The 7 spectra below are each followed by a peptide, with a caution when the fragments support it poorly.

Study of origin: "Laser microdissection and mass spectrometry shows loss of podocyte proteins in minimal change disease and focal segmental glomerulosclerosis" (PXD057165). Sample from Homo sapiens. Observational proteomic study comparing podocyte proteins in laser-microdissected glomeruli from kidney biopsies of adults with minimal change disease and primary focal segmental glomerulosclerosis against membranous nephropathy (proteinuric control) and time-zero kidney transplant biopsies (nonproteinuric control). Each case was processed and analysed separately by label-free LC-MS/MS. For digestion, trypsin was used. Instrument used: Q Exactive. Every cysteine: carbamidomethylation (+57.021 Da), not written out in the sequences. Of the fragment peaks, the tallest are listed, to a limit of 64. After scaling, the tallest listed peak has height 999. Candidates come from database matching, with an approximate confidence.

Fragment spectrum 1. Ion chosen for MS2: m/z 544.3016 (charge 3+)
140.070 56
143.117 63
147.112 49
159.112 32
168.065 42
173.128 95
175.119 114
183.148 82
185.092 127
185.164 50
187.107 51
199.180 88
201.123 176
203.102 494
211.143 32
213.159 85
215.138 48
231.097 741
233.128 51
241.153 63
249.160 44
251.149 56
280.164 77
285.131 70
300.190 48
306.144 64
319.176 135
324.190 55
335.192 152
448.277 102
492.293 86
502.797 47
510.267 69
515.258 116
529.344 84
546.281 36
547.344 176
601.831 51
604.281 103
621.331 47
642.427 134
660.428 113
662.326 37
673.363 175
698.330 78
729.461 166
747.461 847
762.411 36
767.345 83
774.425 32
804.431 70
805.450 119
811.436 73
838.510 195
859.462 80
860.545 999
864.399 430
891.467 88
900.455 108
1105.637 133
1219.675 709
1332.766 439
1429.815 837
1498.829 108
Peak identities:
m/z 175.119: y1
m/z 492.293: y4
m/z 621.331: y5
m/z 805.450: y7
m/z 502.797: y9²⁺
m/z 1105.637: y10
m/z 1219.675: y11
m/z 1332.766: y12
m/z 1429.815: y13
m/z 601.831: y11-NH3²⁺
m/z 1498.829: y14-H2O
Assignment: GGSPLNTGK(me)ALEFVAR, 0.85
Molecular formula: C72H119N21O22; Calculated mass: 1629.8839 Da; Precursor neutral mass: 1629.883 Da

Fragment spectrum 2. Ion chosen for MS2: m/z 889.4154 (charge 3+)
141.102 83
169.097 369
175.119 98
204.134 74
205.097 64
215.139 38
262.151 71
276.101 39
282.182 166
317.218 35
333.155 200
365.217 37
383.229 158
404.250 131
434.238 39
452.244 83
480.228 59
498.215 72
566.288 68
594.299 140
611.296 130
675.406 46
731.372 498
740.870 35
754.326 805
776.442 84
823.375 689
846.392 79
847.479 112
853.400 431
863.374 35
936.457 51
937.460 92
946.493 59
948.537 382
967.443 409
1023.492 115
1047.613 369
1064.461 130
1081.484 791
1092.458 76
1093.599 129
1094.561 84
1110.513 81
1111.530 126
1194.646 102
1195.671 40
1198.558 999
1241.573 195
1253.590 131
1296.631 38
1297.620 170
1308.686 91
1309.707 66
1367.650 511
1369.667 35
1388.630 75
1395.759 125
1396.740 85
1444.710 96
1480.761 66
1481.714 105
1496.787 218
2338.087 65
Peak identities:
m/z 175.119: y1
m/z 262.151: y2
m/z 1253.590: y10-H2O
Assignment: IHTGEKPYPCPDCERRFSSSSR, 0.20; alternatively ATRDAMLHFSFFVTIGDM(ox)DEAFK selected as M+1, 0.05
Precursor neutral mass: 2665.224 Da

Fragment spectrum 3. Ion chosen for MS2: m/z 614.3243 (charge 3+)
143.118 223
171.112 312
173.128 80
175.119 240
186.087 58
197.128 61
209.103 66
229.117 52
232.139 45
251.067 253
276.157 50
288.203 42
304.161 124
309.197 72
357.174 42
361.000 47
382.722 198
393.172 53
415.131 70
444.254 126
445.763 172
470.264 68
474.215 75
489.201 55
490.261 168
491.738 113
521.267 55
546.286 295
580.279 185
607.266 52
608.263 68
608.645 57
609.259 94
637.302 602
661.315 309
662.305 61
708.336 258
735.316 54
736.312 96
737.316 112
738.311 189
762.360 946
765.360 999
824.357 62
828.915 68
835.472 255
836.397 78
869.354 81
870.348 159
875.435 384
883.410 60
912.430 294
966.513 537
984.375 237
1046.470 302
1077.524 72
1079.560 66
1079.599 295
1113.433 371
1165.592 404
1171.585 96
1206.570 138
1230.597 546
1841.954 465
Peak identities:
m/z 175.119: y1
m/z 304.161: y2
m/z 546.286: y4
m/z 661.315: y5
m/z 762.360: y6
m/z 875.435: y7
m/z 1077.524: y9
m/z 1206.570: y10
m/z 382.722: b6²⁺
m/z 835.472: b7
m/z 966.513: b8
m/z 1079.599: b9
m/z 309.197: b5-H2O²⁺
m/z 608.645: p-NH3³⁺
Assignment: LK(me)NKHEAMITDLEER, 0.45; alternatively LKNK(me)HEAMITDLEER, 0.45
Precursor neutral mass: 1839.951 Da

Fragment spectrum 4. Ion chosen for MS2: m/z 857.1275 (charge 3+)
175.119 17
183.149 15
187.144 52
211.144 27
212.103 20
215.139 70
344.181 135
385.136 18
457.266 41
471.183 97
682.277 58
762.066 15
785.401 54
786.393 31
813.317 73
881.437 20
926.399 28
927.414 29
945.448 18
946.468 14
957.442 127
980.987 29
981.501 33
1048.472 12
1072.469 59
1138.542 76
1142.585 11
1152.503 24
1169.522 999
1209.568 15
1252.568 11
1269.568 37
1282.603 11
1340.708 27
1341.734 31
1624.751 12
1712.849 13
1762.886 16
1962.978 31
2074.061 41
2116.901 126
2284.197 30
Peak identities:
m/z 175.119: y1
m/z 1340.708: y11
m/z 881.437: y15²⁺
m/z 980.987: y17²⁺
m/z 2074.061: y18
m/z 2284.197: y20
m/z 1142.585: y20²⁺
m/z 762.066: y20³⁺
Assignment: VSVPLIAQGNSYPSETTVK(me)YVFR, 0.30; alternatively VSVPLIAQGNSYPSE(me)TTVKYVFR, 0.05
Precursor neutral mass: 2568.361 Da

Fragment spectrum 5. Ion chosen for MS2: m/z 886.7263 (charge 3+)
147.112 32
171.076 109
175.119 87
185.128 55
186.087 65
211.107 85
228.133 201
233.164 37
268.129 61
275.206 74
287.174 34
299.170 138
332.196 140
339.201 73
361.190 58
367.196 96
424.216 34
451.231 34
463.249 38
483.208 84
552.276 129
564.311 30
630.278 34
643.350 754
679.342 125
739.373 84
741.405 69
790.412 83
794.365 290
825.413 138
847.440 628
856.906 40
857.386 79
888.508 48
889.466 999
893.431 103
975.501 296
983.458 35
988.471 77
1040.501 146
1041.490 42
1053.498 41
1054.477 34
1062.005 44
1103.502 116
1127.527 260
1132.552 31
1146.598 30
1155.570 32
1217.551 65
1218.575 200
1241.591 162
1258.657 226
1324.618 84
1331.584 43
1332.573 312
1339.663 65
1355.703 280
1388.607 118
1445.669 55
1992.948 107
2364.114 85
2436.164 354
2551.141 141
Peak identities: no ion series assigned
Assignment: not identified
Precursor neutral mass: 2657.157 Da

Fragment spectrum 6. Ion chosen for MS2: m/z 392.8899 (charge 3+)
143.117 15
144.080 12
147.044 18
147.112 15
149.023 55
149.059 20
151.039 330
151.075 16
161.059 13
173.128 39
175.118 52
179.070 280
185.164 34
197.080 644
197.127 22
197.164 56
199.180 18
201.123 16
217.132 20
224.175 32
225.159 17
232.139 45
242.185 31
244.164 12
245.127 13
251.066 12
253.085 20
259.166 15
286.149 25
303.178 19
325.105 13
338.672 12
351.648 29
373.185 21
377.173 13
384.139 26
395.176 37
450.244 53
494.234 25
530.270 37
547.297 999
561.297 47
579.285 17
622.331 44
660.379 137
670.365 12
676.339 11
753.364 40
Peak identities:
m/z 175.118: y1
m/z 232.139: y2
m/z 494.234: y4
m/z 622.331: y5
m/z 753.364: y6
Assignment: VKVPMKFN(deam)GR, 0.60
Precursor neutral mass: 1175.648 Da

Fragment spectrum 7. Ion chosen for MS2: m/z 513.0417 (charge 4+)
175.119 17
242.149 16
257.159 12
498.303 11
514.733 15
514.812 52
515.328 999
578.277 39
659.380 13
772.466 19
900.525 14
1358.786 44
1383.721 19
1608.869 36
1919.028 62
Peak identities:
m/z 578.277: y6
m/z 1383.721: y13
m/z 1608.869: y15
m/z 242.149: b2
m/z 1358.786: b12
m/z 1919.028: y18-NH3
Assignment: IQAKPKPK(me)PNQNLSEASGK, 0.35
Precursor neutral mass: 2048.138 Da